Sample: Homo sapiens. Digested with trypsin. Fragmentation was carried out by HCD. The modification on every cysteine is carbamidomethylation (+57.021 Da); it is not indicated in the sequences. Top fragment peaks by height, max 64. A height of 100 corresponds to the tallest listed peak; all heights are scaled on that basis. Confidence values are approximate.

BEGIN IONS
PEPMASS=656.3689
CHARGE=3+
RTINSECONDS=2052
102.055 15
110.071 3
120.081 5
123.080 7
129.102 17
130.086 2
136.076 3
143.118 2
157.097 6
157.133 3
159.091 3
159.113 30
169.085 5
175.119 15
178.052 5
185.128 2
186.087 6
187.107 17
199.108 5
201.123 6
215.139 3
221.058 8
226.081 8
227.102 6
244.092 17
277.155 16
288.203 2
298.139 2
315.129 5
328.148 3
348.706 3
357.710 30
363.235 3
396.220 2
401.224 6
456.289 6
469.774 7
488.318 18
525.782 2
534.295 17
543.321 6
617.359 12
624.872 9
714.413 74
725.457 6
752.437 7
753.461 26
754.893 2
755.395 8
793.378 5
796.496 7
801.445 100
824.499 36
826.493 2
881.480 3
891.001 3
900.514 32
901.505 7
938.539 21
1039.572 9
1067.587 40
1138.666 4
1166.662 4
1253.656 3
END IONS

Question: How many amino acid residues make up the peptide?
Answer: 18 amino acid residues.

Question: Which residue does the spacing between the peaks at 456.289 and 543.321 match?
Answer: It works out to 87.032, which fits serine (S) (residue mass 87.032).

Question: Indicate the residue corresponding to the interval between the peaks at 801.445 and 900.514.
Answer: For a gap of 99.069, the match is valine (V), with residue mass 99.068.

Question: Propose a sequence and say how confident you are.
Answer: SVIRSPLANEVSPETVLR
Confidence: 0.99

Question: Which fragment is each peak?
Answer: 102.06: imm. E; 157.13: int LA-28; 159.11: a2; 175.12: y1; 185.13: int LA; 186.09: int AN; 187.11: b2; 199.11: int PE-28; 201.12: int TV; 226.08: int NE-18; 227.10: int PE; 244.09: int NE; 288.20: y2; 315.13: int ANE; 328.15: int PET; 348.71: y6-18^2; 357.71: y6^2; 401.22: y7^2; 456.29: b4; 469.77: b9^2; 488.32: y4; 525.78: b10-17^2; 534.30: b10^2; 543.32: b5; 617.36: y5; 714.41: y6; 753.46: b7; 801.45: y7; 824.50: b8; 891.00: y16^2; 900.51: y8; 938.54: b9; 1067.59: b10; 1166.66: b11